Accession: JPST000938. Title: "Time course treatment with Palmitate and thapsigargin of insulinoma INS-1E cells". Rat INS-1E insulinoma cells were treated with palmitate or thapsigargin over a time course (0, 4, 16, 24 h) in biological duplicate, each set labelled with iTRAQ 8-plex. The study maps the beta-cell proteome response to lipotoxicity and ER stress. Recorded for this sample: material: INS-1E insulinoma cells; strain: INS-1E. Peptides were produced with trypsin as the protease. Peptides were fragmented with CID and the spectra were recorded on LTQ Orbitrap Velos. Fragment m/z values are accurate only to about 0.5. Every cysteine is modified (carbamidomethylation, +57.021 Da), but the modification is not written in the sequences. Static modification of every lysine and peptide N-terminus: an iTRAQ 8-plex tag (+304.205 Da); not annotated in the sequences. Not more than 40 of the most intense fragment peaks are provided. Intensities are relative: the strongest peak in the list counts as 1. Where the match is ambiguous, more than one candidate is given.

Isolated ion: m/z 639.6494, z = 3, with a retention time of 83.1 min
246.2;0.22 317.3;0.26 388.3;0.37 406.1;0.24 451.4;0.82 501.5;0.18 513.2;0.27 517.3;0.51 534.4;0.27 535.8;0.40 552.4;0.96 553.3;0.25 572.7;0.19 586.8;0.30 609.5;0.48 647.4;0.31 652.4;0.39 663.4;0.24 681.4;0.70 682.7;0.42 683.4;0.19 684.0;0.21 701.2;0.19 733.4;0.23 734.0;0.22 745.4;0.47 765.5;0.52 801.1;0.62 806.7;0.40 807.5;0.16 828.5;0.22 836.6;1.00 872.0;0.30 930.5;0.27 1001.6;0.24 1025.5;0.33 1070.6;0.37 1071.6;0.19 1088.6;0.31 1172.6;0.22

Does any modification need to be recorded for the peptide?
Yes. Modification(s): dioxidation on W6.

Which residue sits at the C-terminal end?
Residue: arginine (R).

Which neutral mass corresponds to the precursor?
1915.926 Da, from (m/z − 1.00728) × 3.

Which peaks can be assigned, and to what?
246.2 (y2 +AR), 317.3 (y3 +A), 388.3 (y4 +A), 517.3 (y5 +E), 745.4 (y7 +LD), 534.4 (b3 +TGA), 647.4 (b4 +L), 1025.5 (b6 +CW[Dioxidation]), 1172.6 (b7 +F), 586.8 (b7²⁺), 701.2 (b9²⁺ +LD), 765.5 (b10²⁺ +E), 801.1 (b11²⁺ +A), 836.6 (b12²⁺ +A), 872.0 (b13²⁺ +A), 683.4 (y11-H2O²⁺)

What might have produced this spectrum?
TGALCW[Dioxidation]FLDEAAAR (fairly high)

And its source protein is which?
6-phosphogluconolactonase (Pgls, P85971, Rattus norvegicus), residues 232 to 245 (shared; other genes: 1).

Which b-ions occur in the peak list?
b3, b4, b6, b7, b9, b10, b11, b12 and b13.

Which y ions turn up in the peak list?
y2, y3, y4, y5 and y7.

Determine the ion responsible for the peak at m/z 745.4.
That's y7 at m/z 745.4, in other words the last 7 residues (LDEAAAR), charge 1+.